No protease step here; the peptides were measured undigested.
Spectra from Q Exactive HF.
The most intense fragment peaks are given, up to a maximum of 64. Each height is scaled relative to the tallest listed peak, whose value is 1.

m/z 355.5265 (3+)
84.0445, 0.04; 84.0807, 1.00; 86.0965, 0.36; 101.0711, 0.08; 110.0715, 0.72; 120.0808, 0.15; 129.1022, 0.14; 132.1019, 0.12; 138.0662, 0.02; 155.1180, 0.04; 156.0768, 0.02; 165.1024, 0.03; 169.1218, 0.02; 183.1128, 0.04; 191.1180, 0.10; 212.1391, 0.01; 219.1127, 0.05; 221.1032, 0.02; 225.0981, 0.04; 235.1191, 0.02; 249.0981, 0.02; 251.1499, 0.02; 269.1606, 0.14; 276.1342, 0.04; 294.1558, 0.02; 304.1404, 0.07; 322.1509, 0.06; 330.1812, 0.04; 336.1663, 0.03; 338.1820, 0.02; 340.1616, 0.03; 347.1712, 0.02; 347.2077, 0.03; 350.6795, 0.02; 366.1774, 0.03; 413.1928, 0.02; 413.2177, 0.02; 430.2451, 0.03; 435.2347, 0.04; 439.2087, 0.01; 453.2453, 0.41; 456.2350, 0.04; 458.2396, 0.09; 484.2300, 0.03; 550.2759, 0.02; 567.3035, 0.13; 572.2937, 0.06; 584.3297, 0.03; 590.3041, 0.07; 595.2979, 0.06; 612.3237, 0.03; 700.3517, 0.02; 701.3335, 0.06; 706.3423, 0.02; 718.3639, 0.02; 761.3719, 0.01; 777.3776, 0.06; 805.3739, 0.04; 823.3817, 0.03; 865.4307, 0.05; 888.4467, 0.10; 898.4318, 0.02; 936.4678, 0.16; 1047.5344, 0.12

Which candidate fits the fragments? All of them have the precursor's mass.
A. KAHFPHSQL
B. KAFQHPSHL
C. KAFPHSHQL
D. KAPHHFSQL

KAFQHPSHL, labeled B.

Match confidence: secure, 99%
Peak labels: 84.04 is Imm-Q-NH3; 84.08 is Imm-K-NH3; 86.10 is Imm-L/I; 101.07 is Imm-Q; 110.07 is Imm-H; 120.08 is Imm-F; 132.10 is y1; 165.10 is b3-H2O^2+; 183.11 is b2-NH3; 191.12 is internal-AF-CO; 219.11 is internal-AF; 225.10 is internal-SH; 235.12 is internal-HP; 251.15 is y2-H2O; 269.16 is y2; 276.13 is internal-FQ; 304.14 is internal-HPS-H2O; 322.15 is internal-HPS; 330.18 is b3-NH3; 338.18 is y3-H2O; 347.17 is internal-AFQ; 347.21 is b3; 350.68 is y6-H2O^2+; 413.19 is internal-FQH; 435.23 is y4-H2O; 453.25 is y4; 458.24 is b4-NH3; 484.23 is internal-AFQH; 572.29 is y5-H2O; 584.33 is a5; 590.30 is y5; 595.30 is b5-NH3; 612.32 is b5; 700.35 is y6-H2O; 701.33 is y6-NH3; 718.36 is y6; 865.43 is y7; 936.47 is y8